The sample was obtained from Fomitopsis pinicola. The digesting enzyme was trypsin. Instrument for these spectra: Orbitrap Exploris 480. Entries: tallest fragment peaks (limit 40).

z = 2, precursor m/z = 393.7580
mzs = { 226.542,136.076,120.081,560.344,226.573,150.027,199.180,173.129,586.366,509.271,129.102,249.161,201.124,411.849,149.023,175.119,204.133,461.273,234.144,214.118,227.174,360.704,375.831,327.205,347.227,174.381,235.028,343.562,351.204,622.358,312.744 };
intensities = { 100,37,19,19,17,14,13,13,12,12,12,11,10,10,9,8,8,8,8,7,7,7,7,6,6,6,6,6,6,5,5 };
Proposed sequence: ILVNISK (90%)
Formula: C36H67N9O10
Mass error: +0.5 ppm
Fragment annotation: 234.144 [y2], 347.227 [y3], 461.273 [y4], 560.344 [y5], 227.174 [b2], 129.102 [y1-H2O], 199.180 [a2]